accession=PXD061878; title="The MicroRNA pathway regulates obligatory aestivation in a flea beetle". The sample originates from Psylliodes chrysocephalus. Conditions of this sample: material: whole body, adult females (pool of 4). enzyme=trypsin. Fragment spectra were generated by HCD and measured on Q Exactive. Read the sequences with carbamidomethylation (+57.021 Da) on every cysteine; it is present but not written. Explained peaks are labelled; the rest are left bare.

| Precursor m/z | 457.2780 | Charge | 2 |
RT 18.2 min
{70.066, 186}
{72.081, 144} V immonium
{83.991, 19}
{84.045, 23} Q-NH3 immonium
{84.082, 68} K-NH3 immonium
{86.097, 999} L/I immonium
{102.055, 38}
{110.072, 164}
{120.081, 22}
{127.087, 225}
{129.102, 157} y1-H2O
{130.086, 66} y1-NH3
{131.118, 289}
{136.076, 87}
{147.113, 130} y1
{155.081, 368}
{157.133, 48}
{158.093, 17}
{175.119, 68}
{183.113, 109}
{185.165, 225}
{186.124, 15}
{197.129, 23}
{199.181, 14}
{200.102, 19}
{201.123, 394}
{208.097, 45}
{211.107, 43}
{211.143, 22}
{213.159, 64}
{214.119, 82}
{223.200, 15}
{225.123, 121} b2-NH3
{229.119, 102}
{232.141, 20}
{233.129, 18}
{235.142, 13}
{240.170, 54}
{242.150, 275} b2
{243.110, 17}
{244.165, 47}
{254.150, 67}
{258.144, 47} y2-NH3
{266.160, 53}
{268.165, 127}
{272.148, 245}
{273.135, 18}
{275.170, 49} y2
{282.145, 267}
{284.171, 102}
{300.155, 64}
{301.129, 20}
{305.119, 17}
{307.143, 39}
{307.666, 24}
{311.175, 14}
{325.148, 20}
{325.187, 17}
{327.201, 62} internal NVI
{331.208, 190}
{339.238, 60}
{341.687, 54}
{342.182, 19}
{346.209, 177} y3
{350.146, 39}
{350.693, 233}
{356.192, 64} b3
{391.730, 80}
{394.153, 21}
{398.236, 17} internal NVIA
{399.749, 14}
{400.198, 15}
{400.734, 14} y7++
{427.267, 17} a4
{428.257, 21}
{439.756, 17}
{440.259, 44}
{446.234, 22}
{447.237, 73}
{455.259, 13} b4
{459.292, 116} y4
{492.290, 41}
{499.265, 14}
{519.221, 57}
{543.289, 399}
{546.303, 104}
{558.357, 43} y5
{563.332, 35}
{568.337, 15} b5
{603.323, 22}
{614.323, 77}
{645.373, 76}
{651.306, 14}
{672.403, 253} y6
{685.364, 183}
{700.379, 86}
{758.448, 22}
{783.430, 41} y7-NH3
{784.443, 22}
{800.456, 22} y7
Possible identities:
1. LQNVIAQK 0.99
Molecular formula: C40H72N12O12
Precursor mass error: +2.4 ppm
Explained intensity: 33%
Backbone bonds with an ion: 7 of 7
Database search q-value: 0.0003
Protein: Thioredoxin domain-containing protein (PSYICH_LOCUS1583, A0A9P0G7Z7)
Organism: Psylliodes chrysocephalus
Residues the ladder does not order: none